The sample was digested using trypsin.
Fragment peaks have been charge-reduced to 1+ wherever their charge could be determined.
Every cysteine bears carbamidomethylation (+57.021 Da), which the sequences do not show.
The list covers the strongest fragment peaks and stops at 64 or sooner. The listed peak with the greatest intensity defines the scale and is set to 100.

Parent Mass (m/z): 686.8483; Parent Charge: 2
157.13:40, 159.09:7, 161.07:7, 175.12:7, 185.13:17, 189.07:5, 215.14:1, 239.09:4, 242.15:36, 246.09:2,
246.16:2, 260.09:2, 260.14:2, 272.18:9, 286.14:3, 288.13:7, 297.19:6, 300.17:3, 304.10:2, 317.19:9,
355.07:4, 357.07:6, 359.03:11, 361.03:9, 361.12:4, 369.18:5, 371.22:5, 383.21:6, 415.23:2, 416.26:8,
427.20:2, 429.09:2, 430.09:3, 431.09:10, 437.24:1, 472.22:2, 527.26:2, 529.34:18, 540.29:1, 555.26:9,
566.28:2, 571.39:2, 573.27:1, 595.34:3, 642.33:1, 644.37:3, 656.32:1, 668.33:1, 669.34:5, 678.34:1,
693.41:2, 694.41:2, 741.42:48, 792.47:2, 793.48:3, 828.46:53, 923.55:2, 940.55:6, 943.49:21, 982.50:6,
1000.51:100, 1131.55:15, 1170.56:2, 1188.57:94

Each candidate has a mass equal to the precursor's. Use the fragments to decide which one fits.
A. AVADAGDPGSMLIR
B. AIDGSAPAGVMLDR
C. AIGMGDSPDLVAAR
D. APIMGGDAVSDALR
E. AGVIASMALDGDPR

AIGMGDSPDLVAAR, option C. The number of matched b and y ions is 4 for A, 3 for B, 16 for C, 2 for D and 2 for E.

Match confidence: secure
Ion assignments: 157.13 = a2, 161.07 = internal-GM-CO, 175.12 = y1, 185.13 = b2, 189.07 = internal-GM, 242.15 = b3, 246.09 = internal-GMG, 246.16 = y2, 260.09 = internal-GDS, 300.17 = y3-NH3, 304.10 = internal-MGD, 317.19 = y3, 361.12 = internal-GMGD, 371.22 = y7(2+), 416.26 = y4, 529.34 = y5, 566.28 = y11(2+), 642.33 = y13-H2O(2+), 644.37 = y6, 741.42 = y7, 828.46 = y8, 943.49 = y9, 982.50 = y10-H2O, 1000.51 = y10, 1131.55 = y11, 1170.56 = y12-H2O, 1188.57 = y12